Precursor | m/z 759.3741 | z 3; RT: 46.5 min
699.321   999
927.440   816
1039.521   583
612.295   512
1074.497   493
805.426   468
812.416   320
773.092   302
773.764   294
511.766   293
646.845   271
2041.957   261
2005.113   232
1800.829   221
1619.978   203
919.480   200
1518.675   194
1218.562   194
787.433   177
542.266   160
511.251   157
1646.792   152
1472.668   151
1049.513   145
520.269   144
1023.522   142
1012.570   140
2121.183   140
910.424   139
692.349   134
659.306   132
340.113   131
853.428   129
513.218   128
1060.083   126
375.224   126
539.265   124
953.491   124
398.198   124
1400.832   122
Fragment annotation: {"y(4)": 511.251, "y(5) +T": 612.295, "y(6) +S": 699.321, "y(7) +L": 812.416, "y(8) +D": 927.440, "y(9) +F": 1074.497, "y(15)": 1800.829, "y(17) +IK": 2041.957, "b(7)": 805.426, "b(9) +FS": 1039.521, "b(9)^2": 520.269, "y(7)-NH3^2": 398.198, "y(8)-NH3": 910.424, "b(14)-H2O": 1646.792}
Rank 1: YAIKPMTFSYFDLSTNSYK (confident)
Molecular formula: C107H154N22O31S; Monoisotopic mass: 2275.0871 Da; Intensity explained: 54%; Backbone bonds with an ion: 10 of 18; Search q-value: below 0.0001; Neutral mass: 2275.100 Da; Stretches of unproven order: Y1-A2, I3-K4, P5-T7, F8-S9, N16-K19

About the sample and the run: The sample originates from Flavobacterium johnsoniae. The peptides result from digestion with trypsin. Acquired on timsTOF Pro.